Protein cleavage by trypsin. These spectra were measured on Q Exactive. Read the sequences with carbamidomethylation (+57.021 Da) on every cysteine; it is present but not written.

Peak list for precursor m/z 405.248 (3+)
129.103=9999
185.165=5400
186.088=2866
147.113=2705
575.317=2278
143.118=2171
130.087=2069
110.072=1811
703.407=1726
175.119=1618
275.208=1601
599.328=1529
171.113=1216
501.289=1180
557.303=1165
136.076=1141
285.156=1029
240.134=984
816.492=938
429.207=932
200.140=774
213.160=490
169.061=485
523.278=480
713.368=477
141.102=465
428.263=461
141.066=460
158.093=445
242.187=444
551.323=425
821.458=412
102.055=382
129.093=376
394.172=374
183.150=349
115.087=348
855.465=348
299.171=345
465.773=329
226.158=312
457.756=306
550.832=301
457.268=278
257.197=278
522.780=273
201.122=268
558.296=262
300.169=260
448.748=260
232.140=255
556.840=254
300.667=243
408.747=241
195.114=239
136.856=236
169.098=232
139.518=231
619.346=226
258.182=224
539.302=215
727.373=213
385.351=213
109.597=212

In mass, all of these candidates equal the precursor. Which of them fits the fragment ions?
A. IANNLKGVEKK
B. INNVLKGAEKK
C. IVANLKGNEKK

Answer: C, IVANLKGNEKK.

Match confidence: almost certain, 99%
Peak identities: 129.103 y1-H2O | 185.165 a2 | 147.113 y1 | 575.317 y5 | 130.087 y1-NH3 | 703.407 y6 | 275.208 y2 | 501.289 y9²⁺ | 557.303 y5-H2O | 285.156 VAN internal | 816.492 y7 | 429.207 KGNE internal | 213.160 b2 | 102.055 imm E | 299.171 ANL internal | 465.773 y8²⁺ | 550.832 y10²⁺ | 257.197 y2-H2O | 558.296 y5-NH3 | 300.169 KGN internal | 408.747 y7²⁺ | 258.182 y2-NH3